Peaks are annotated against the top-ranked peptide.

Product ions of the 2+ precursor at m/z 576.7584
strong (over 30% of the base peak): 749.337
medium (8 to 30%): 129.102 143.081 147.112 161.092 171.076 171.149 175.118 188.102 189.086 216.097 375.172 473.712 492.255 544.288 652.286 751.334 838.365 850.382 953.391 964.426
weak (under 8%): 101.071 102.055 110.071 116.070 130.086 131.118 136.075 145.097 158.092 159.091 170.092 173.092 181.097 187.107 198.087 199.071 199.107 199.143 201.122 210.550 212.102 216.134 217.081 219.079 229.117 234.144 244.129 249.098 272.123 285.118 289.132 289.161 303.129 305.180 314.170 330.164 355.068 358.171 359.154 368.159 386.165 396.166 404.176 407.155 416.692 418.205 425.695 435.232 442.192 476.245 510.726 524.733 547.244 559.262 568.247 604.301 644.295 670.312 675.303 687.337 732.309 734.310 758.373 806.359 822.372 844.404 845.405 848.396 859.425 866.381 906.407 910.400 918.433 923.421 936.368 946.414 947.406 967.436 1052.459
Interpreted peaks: 749.337 (y6), 175.118 (y1), 964.426 (y8), 850.382 (y7), 216.097 (int TN), 375.172 (y6^2), 189.086 (b2), 492.255 (y4), 652.286 (y5), 161.092 (a2), 171.076 (b2-18), 473.712 (y8-18^2), 188.102 (int TN-28), 404.176 (b4), 285.118 (b3-18), 947.406 (y8-17), 732.309 (y6-17), 136.075 (imm Y), 303.129 (b3), 946.414 (y8-18), 158.092 (y1-17), 198.087 (int TN-18), 416.692 (y7-18^2), 435.232 (y3), 418.205 (y3-17), 568.247 (precursor-17^2), 199.107 (int TP), 386.165 (b4-18), 181.097 (int TP-18), 425.695 (y7^2), 524.733 (y9-17^2)
Call: STNTPC[Carbamidomethyl]GPYR
Confidence: 99%
Could also be: none found
Modifications: carbamidomethylation on C6; Share of listed intensity explained: 50%; Backbone bonds with an ion: 7 of 9; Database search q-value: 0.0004; Stretches of unproven order: S1-T2, P8-Y9

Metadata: Organism of origin: Actinia fragacea. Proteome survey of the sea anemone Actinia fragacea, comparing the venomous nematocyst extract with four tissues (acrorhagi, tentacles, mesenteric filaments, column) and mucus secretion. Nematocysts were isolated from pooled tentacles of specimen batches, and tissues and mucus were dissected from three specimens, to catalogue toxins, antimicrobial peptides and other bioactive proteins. Digestion: trypsin. Acquired on Q Exactive HF.